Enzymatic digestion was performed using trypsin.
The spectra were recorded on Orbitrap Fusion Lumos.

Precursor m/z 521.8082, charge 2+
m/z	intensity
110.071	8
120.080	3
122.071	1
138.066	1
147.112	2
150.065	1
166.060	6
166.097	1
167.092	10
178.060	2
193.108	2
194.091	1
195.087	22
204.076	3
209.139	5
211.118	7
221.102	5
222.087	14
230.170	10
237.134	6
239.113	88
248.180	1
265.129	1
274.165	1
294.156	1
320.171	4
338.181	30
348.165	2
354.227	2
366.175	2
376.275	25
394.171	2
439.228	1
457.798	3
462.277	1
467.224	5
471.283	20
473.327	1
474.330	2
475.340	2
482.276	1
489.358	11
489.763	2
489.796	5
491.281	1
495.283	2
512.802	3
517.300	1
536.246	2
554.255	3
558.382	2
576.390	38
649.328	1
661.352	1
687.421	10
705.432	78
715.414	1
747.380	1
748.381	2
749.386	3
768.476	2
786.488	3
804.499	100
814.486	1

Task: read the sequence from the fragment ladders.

The precursor is at m/z 521.8082, its charge is 2+, and its neutral mass is 1041.602 Da.

Reading the y ions from the C-terminus, with water plus a proton (19.018) as the start:
y1 376.275: +357.257 = K(+229.16)
y2 489.358: +113.083 = L/I
y3 576.390: +87.032 = S
y4 705.432: +129.042 = E
y5 804.499: +99.067 = V
MH+ exceeds the last y ion by 238.11, corresponding to a gap (could be H + T, in either order)

The b-ion series, read from the N-terminus, with a start of 1.007 (one proton):
b2 239.113: +238.106 = a gap (could be H + T, in either order)
b3 338.181: +99.068 = V
b4 467.224: +129.043 = E
b5 554.255: +87.031 = S
From the final b ion to the whole peptide (MH+ minus water): 470.34 = a gap (could be K(+229.16) + L/I, in either order)

Result: [238.106]VESLK[TMT6plex], incomplete where a mass is shown. Each L may be isoleucine.

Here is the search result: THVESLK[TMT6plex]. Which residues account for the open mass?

238.106 = TH (calculated 238.107)
Whole peptide: calculated 1041.602 Da, measured 1041.602.

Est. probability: 99%
Assigned peaks: 376.275 y1 | 489.358 y2 | 576.390 y3 | 705.432 y4 | 804.499 y5 | 471.283 y6²⁺ | 239.113 b2 | 338.181 b3 | 467.224 b4 | 554.255 b5 | 558.382 y3-H2O | 687.421 y4-H2O | 786.488 y5-H2O | 462.277 y6-H2O²⁺ | 221.102 b2-H2O | 320.171 b3-H2O | 536.246 b5-H2O | 649.328 b6-H2O | 211.118 a2 | 439.228 a4 | 512.802 p-H2O²⁺ | 209.139 int. HV-CO | 237.134 int. HV | 348.165 int. HVE-H2O | 366.175 int. HVE | 110.071 immonium H | 230.170 whole tag